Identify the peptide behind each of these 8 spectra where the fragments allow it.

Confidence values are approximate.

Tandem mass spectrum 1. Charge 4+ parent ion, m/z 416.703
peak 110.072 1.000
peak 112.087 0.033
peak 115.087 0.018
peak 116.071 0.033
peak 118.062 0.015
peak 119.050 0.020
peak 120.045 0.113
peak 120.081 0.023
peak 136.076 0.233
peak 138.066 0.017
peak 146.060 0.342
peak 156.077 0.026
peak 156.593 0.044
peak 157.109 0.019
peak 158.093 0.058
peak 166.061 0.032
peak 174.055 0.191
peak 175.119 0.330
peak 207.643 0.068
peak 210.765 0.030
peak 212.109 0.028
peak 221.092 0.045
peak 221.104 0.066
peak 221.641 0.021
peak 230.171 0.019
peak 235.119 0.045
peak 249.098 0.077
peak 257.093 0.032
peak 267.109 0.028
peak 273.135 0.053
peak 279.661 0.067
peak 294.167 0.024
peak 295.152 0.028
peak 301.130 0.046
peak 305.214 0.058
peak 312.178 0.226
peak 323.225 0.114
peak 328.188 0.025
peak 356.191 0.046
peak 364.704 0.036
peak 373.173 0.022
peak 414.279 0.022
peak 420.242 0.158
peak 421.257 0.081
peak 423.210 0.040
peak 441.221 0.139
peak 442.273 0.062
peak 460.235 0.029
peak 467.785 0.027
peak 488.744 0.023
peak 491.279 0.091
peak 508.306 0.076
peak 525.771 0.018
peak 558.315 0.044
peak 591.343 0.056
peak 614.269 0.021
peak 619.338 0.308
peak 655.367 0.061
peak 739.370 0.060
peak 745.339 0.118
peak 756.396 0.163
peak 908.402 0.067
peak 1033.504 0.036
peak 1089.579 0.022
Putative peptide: (tmtpro)-DAQHYGGW(kyn)EHR
Assignment confidence: 0.90
Matched peaks: 110.072 is imm H | 175.119 is y1 | 619.338 is b3 | 136.076 is imm Y | 312.178 is y2 | 756.396 is b4 | 420.242 is b1 | 441.221 is y3 | 745.339 is y6 | 491.279 is b2 | 249.098 is int(EH-H2O) | 908.402 is y7 | 739.370 is b4-NH3 | 158.093 is y1-NH3 | 305.214 is whole tag | 591.343 is a3 | 273.135 is int(HY-CO) | 301.130 is int(HY) | 221.092 is int(YG) | 156.593 is y2^2+ | 423.210 is y3-H2O | 1033.504 is b7 | 112.087 is imm R-NH3 | 460.235 is b5^2+ | 212.109 is y3-H2O^2+ | 267.109 is int(EH) | 295.152 is y2-NH3 | 294.167 is y2-H2O | 488.744 is b6^2+ | 373.173 is y6^2+ | 614.269 is y4-NH3 | 157.109 is y1-H2O

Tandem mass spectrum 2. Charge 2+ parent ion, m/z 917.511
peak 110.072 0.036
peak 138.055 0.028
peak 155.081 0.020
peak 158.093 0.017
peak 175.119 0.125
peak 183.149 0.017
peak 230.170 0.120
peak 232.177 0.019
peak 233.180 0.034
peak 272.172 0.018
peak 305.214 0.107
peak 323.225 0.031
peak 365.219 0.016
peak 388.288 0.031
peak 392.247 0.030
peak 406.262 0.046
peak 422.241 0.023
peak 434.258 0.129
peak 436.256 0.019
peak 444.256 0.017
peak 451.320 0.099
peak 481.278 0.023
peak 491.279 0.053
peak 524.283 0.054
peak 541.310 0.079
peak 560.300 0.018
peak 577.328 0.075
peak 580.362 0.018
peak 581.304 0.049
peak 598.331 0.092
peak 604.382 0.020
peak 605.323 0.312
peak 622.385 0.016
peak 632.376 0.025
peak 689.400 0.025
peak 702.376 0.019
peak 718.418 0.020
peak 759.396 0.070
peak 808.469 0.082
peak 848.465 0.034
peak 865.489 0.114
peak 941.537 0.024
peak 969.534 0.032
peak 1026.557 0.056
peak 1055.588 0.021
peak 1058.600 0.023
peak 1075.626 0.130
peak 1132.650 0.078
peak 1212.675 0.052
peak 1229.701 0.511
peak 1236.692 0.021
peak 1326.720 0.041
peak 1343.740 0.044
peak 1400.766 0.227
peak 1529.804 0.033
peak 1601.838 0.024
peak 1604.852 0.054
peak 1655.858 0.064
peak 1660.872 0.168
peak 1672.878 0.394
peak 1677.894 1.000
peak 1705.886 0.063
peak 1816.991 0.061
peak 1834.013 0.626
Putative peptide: (tmtpro)-EGNPGPLGPIGPP(ox)GVR
Assignment confidence: 0.70
Matched peaks: 1834.013 is prec | 1229.701 is y13 | 605.323 is b3 | 1400.766 is y15 | 1075.626 is y11 | 434.258 is b1 | 175.119 is y1 | 865.489 is y9 | 305.214 is whole tag | 598.331 is y6 | 808.469 is y8 | 541.310 is y5 | 1132.650 is y12 | 577.328 is a3 | 759.396 is b5 | 1026.557 is b8 | 524.283 is y5-NH3 | 491.279 is b2 | 1212.675 is y13-NH3 | 581.304 is y6-NH3 | 406.262 is a1 | 1343.740 is y14 | 1326.720 is y14-NH3 | 848.465 is y9-NH3 | 969.534 is b7 | 941.537 is a7 | 422.241 is int(PGPLG) | 1058.600 is y11-NH3 | 481.278 is y10-NH3^2+ | 1236.692 is b10 | 155.081 is int(PG) | 702.376 is b4 | 158.093 is y1-NH3 | 444.256 is y4 | 365.219 is int(PGPL)

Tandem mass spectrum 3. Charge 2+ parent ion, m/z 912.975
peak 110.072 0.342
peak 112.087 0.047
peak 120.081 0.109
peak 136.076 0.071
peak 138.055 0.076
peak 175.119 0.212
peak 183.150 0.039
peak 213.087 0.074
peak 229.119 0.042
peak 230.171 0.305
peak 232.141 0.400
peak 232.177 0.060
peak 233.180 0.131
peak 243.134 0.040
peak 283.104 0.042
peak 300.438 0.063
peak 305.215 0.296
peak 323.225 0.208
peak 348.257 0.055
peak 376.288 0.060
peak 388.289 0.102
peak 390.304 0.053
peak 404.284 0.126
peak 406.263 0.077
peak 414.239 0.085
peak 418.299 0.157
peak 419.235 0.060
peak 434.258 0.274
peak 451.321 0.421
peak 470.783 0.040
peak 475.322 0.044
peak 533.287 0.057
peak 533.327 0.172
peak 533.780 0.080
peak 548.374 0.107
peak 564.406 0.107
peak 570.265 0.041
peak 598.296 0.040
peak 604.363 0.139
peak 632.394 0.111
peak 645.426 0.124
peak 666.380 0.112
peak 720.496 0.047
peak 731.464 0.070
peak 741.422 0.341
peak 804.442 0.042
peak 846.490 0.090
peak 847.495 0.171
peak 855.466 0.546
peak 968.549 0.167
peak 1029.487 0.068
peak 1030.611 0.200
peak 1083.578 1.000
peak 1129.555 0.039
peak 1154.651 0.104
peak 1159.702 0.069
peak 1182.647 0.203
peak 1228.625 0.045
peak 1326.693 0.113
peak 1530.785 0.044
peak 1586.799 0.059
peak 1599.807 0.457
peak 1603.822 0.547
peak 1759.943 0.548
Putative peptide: (tmtpro)-EVVVDLAM(ox)PMADGR via the M+2 peak
Assignment confidence: 0.50
Competing matches: (tmtpro)-EVVVDLAMPM(ox)ADGR via the M+2 peak, 0.45; (tmtpro)-EVVVDLAMP(ox)MADGR via the M+2 peak, 0.05
Matched peaks (best match): 232.141 is y2 | 305.215 is whole tag | 434.258 is b1 | 175.119 is y1 | 1030.611 is b7 | 533.327 is b2 | 847.495 is b5 iso1 | 632.394 is b3 | 846.490 is b5 | 406.263 is a1 | 731.464 is b4 | 112.087 is imm R-NH3

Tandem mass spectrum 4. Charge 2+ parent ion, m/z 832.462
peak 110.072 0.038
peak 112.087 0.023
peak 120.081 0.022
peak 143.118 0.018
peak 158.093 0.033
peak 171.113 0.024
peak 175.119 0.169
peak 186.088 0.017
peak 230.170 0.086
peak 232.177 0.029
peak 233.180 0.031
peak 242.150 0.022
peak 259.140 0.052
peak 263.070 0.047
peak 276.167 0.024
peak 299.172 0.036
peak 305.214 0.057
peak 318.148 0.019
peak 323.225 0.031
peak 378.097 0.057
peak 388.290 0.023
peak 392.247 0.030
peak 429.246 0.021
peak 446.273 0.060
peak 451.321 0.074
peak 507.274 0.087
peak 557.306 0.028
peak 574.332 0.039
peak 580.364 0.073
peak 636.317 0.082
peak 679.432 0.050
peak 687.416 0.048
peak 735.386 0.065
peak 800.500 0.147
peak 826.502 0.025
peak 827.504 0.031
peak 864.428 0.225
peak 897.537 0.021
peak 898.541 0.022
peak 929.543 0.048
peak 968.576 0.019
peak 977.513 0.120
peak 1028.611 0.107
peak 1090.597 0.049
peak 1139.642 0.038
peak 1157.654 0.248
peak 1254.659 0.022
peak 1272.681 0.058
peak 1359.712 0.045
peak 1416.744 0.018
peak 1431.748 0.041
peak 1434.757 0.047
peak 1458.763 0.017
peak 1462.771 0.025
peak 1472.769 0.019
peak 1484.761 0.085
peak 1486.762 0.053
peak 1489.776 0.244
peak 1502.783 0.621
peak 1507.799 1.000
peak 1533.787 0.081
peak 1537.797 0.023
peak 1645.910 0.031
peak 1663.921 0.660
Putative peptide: (tmtpro)-SDEVEIIQGLTR
Assignment confidence: 0.99
Matched peaks: 1663.921 is prec | 1157.654 is y10 | 864.428 is b5 | 175.119 is y1 | 800.500 is y7 | 977.513 is b6 | 1028.611 is y9 | 507.274 is b2 | 636.317 is b3 | 735.386 is b4 | 446.273 is y4 | 1272.681 is y11 | 305.214 is whole tag | 259.140 is y2-NH3 | 1090.597 is b7 | 929.543 is y8 | 687.416 is y6 | 574.332 is y5 | 1139.642 is y10-H2O | 299.172 is int(IQG) | 158.093 is y1-NH3 | 392.247 is b1 | 557.306 is y5-NH3 | 276.167 is y2 | 112.087 is imm R-NH3 | 429.246 is y4-NH3

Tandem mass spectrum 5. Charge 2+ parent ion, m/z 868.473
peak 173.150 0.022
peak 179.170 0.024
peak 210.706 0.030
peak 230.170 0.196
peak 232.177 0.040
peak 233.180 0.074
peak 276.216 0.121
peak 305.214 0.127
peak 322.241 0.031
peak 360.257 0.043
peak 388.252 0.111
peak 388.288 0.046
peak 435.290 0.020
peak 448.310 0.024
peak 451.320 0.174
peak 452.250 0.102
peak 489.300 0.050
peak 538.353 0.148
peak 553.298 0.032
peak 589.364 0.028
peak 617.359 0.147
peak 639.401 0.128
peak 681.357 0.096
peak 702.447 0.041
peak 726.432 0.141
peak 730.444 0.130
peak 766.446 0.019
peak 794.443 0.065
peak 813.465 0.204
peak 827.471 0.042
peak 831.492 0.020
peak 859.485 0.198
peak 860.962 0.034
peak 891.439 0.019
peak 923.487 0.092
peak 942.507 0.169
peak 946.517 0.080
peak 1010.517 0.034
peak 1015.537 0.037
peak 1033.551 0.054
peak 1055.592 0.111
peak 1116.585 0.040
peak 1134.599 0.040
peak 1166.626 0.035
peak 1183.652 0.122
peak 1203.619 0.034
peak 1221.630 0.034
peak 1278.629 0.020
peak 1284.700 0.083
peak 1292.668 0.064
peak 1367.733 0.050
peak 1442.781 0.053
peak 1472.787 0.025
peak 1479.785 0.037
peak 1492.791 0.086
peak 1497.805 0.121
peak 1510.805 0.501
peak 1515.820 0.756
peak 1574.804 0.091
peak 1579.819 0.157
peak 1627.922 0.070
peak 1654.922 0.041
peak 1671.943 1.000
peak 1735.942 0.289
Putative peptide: (tmtpro)-M(ox)TQLESSTSK(tmtpro)
Assignment confidence: 0.99
Matched peaks: 1735.942 is prec | 813.465 is y5 | 859.485 is b5-CH4SO | 451.320 is y1 | 942.507 is y6 | 538.353 is y2 | 617.359 is b3-CH4SO | 726.432 is y4 | 730.444 is b4-CH4SO | 639.401 is y3 | 305.214 is whole tag | 1183.652 is y8 | 1055.592 is y7 | 452.250 is b1 | 681.357 is b3 | 923.487 is b5 | 1284.700 is y9 | 946.517 is b6-CH4SO | 794.443 is b4 | 1033.551 is b7-CH4SO | 489.300 is b2-CH4SO | 1134.599 is b8-CH4SO | 1166.626 is y8-NH3 | 1221.630 is b9-CH4SO | 1010.517 is b6 | 553.298 is b2 | 766.446 is a4

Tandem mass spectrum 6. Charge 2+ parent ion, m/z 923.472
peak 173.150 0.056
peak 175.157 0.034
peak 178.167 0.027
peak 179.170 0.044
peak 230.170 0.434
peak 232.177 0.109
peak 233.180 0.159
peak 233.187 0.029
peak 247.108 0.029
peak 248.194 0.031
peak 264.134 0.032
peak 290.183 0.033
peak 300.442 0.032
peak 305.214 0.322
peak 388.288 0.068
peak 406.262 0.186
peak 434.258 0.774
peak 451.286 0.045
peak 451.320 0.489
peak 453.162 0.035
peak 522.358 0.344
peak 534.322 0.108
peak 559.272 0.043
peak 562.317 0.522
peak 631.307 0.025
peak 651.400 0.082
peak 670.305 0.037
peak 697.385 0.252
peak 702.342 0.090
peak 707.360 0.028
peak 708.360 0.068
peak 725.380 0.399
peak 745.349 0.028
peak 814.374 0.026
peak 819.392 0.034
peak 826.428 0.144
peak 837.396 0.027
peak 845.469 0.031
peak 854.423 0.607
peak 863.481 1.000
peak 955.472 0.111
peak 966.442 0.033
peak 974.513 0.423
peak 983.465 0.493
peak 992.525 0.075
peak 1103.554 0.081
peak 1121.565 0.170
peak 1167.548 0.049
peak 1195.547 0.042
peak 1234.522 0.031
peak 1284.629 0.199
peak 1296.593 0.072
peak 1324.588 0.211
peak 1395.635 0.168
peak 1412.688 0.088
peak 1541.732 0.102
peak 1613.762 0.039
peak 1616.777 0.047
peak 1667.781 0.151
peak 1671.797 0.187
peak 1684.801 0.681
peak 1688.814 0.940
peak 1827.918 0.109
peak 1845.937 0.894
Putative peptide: (tmtpro)-EQYEEE(-h2o)TEAK(tmtpro)
Assignment confidence: 0.55
Competing matches: (tmtpro)-EQYEEET(-h2o)EAK(tmtpro), 0.35
Matched peaks (best match): 863.481 is y5 | 1845.937 is prec | 434.258 is b1 | 854.423 is b4 | 562.317 is b2 | 983.465 is b5 | 451.320 is y1 | 974.513 is y6-H2O | 725.380 is b3 | 522.358 is y2 | 305.214 is whole tag | 697.385 is a3 | 1324.588 is b8 | 1284.629 is y8 | 406.262 is a1 | 1121.565 is y7 | 1395.635 is b9 | 826.428 is a4 | 955.472 is a5 | 534.322 is a2 | 1412.688 is y9 | 651.400 is y3 | 1103.554 is y7-H2O | 992.525 is y6 | 1296.593 is a8 | 708.360 is b3-NH3 | 1167.548 is a7 | 1195.547 is b7 | 966.442 is b5-NH3 | 845.469 is y5-H2O | 837.396 is b4-NH3

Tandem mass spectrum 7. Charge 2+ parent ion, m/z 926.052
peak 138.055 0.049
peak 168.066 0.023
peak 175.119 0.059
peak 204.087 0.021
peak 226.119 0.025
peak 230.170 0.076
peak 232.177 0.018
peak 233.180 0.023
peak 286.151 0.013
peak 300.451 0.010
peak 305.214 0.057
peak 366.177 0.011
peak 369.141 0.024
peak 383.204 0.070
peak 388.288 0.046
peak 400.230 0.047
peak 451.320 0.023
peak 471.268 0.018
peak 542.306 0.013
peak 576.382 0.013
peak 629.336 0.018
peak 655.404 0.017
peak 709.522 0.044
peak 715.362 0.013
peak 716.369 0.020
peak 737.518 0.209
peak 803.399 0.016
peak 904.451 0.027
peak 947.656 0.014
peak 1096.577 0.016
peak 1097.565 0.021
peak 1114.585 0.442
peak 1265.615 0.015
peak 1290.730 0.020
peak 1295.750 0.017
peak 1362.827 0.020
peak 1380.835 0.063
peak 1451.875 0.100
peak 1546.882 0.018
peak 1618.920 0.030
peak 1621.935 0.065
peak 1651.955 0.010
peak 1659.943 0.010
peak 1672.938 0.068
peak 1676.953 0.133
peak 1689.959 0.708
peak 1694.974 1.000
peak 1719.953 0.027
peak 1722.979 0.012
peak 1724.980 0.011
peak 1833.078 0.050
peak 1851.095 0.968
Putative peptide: (tmtpro)-K(tmtpro)PLTSSSAAPQR
Assignment confidence: 0.99
Matched peaks: 1851.095 is prec | 1114.585 is y11 | 737.518 is b1 | 1451.875 is b9 | 383.204 is y3-NH3 | 1380.835 is b8 | 175.119 is y1 | 305.214 is whole tag | 400.230 is y3 | 709.522 is a1 | 904.451 is y9 | 1097.565 is y11-NH3 | 716.369 is y7 | 1362.827 is b8-H2O | 471.268 is y4 | 629.336 is y6 | 655.404 is b7^2+ | 803.399 is y8 | 1096.577 is y11-H2O | 947.656 is b3 | 542.306 is y5 | 286.151 is y2-NH3 | 1659.943 is b11-NH3

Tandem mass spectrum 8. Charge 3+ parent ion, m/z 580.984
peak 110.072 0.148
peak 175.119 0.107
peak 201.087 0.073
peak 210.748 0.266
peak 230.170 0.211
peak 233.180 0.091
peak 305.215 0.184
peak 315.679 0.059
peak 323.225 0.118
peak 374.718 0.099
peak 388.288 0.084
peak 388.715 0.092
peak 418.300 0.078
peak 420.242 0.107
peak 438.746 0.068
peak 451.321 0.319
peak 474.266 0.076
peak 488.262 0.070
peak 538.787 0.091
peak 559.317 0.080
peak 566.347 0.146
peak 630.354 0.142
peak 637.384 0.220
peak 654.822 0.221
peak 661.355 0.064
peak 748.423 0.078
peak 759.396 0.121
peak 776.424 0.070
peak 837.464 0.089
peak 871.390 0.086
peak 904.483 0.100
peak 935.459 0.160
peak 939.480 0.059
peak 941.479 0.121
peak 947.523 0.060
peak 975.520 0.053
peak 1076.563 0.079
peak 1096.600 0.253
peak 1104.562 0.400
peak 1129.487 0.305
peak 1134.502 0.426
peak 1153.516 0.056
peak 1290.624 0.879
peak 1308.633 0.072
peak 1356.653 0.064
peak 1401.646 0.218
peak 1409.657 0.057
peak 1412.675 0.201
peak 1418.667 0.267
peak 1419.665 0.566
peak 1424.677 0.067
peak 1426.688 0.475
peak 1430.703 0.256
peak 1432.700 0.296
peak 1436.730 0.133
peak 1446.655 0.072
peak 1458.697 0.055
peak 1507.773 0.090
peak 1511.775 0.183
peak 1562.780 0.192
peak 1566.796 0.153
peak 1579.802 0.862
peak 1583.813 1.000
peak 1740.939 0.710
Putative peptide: (tmtpro)-DRAEQAEADK(tmtpro)
Assignment confidence: 0.99
Matched peaks: 1290.624 is b9 | 1740.939 is prec | 1104.562 is b7 | 451.321 is y1 | 637.384 is y3 | 305.215 is whole tag | 566.347 is y2 | 630.354 is b3-NH3 | 759.396 is b4-NH3 | 420.242 is b1 | 904.483 is b5 | 388.715 is b4^2+ | 538.787 is y7-H2O^2+ | 837.464 is y5 | 559.317 is b2-NH3 | 1076.563 is y7-H2O | 748.423 is y4-H2O | 488.262 is b6^2+ | 776.424 is b4 | 661.355 is y9^2+ | 947.523 is a6 | 315.679 is b3-NH3^2+ | 975.520 is b6

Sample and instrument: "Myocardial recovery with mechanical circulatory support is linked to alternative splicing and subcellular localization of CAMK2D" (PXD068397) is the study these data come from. Sample species: Homo sapiens. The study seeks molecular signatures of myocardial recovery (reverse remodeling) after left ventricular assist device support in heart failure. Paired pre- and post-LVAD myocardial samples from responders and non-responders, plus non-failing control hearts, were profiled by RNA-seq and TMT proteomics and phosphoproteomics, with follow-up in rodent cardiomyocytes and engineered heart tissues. Heart tissue reduced/alkylated (TCEP, chloroacetamide), SP3 Lys-C/trypsin digestion, TiO2 then Fe-NTA phosphopeptide enrichment, TMTpro labelling, high-pH reversed-phase fractionation into 12 fractions, nanoLC C18 on Q Exactive HF-X, DDA top15 HCD. Peptides were produced with trypsin as the protease. Recorded on Q Exactive HF-X. Fragment m/z values are singly charged equivalents where a charge could be assigned, and as recorded otherwise.